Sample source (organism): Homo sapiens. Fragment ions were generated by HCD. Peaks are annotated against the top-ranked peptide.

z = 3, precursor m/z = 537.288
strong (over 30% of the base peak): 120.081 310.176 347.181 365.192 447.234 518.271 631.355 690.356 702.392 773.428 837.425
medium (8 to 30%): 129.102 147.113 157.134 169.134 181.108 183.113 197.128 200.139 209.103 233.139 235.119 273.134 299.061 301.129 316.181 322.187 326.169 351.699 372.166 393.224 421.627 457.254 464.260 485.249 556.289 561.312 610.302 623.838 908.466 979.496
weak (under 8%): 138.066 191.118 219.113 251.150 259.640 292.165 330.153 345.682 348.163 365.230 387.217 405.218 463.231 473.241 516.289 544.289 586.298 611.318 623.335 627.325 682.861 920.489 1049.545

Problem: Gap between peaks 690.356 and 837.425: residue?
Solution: Observed difference: 147.069. Matching residue: phenylalanine (F). Residue mass: 147.068.

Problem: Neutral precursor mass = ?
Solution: The neutral mass is 1608.842 Da, from (m/z − 1.00728) × 3.

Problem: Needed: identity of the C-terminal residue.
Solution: It is lysine (K).

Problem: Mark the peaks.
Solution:
147.113  y1 +K
310.176  y2 +Y
447.234  y3 +H
518.271  y4 +A
259.640  y4^2
631.355  y5 +L
316.181  y5^2
702.392  y6 +A
351.699  y6^2
773.428  y7 +A
387.217  y7^2
920.489  y8 +F
1049.545  y9 +E
623.335  y11^2 +PV
365.192  b3 +NLH
561.312  b5 +PV
690.356  b6 +E
345.682  b6^2
837.425  b7 +F
908.466  b8 +A
979.496  b9 +A
129.102  y1-18
292.165  y2-18
682.861  y12-18^2
347.181  b3-18
348.163  b3-17
544.289  b5-17
200.139  a2
169.134  internal PV-28
181.108  internal AH-28
191.118  internal FA-28
197.128  internal PV
209.103  internal AH
219.113  internal FA
235.119  internal HP
251.150  internal LH
273.134  internal HY-28
301.129  internal HY
322.187  internal LAH
326.169  internal PVE
372.166  internal AHY
393.224  internal ALAH
463.231  internal HPVE
473.241  internal PVEF
485.249  internal LAHY
120.081  immonium F
623.838  y11^2 iso1

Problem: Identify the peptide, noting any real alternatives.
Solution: NLHPVEFAALAHYK
Match probability: 99%